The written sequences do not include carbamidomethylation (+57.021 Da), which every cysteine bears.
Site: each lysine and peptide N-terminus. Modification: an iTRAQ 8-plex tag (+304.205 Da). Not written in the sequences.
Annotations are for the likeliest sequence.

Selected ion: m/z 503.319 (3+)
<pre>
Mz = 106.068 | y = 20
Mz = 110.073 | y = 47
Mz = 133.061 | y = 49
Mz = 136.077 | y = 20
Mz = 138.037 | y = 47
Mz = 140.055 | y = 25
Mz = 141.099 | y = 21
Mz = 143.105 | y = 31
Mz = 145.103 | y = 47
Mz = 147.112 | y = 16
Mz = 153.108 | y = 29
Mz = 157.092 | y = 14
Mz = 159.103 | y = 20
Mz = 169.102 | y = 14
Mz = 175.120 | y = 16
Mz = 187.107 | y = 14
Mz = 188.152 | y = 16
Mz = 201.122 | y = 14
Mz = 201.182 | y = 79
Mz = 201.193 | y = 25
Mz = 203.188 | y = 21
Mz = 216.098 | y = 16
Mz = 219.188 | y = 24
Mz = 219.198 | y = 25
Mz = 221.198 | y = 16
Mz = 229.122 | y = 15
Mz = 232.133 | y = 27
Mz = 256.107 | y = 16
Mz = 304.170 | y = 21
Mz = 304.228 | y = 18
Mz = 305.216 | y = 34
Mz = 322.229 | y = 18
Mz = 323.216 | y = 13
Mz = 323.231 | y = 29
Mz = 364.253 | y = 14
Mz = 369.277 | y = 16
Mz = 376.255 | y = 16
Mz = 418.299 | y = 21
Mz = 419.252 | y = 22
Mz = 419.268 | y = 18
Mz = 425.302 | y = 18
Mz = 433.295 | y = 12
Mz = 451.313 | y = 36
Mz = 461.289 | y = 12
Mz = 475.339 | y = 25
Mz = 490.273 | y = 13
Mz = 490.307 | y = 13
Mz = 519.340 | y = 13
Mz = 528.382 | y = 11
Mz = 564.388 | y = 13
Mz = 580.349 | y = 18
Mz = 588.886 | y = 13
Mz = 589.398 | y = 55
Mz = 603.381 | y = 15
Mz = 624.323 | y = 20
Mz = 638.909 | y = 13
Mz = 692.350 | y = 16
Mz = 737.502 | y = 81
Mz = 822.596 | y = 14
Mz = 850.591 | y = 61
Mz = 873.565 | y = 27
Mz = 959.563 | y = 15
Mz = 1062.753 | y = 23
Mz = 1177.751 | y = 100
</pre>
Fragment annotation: 133.061 = y1 +N, 232.133 = y2 +V, 187.107 = y5(3+) +LDV, 737.502 = b1 +K, 850.591 = b2 +L, 475.339 = b3(2+) +V, 1062.753 = b4 +L, 589.398 = b5(2+) +D, 822.596 = a2, 305.216 = whole tag
Top hit: KLVLDVVN - 0.99
PTMs: only the fixed ones; Formula: C55[13C]14H122N16[15N]2O18; Share of listed intensity explained: 24%; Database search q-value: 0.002; Measured neutral mass: 1506.935 Da; Stretches of unproven order: none

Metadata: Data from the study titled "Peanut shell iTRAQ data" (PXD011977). Species: Arachis hypogaea. Sample details: run type: fraction series; material: shell; extract: high-pH reversed-phase peptide fraction; itraq channels: mixed treatment conditions. Cleaved with trypsin. What were the spectra measured on? TripleTOF 5600.